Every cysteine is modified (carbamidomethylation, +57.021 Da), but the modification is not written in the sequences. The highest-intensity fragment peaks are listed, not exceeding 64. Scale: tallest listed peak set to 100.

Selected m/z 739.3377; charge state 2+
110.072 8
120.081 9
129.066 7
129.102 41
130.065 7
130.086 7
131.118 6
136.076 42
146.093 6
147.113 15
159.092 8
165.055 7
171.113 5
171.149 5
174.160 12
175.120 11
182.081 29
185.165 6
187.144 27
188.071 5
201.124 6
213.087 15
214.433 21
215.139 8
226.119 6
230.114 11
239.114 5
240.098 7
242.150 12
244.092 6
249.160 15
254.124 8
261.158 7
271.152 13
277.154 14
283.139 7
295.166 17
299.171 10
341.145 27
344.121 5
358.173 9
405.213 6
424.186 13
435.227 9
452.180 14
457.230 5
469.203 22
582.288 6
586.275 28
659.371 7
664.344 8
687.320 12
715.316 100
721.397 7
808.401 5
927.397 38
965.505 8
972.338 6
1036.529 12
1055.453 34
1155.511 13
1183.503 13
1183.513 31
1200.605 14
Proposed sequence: NRWEEPDQQLY
Posterior probability: 99%
Error: -1.7 ppm | Share of listed intensity explained: 50% | Cleavages seen: 8 of 10 | Organism: Mus musculus | Observed mass: 1476.661 Da
Assigned peaks: 182.081 y1, 295.166 y2, 271.152 b2, 457.230 b3, 586.275 b4, 715.316 b5, 927.397 b7, 1055.453 b8, 1183.513 b9, 277.154 y2-H2O, 405.213 y3-H2O, 254.124 b2-NH3, 687.320 a5, 1155.511 a9, 341.145 PDQ internal, 469.203 PDQQ internal, 582.288 PDQQL internal, 136.076 Imm-Y, 159.092 Imm-W

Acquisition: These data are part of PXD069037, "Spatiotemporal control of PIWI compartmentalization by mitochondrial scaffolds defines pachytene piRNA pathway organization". Sample source (organism): Mus musculus. Conditions of this sample: material: testis; genotype: wild type; time: adult; extract: immunoprecipitate. Enzymatic digestion was performed using trypsin. Data were collected on Q Exactive. Multiply charged fragments may be listed at their singly charged m/z, since the data were charge-deconvoluted.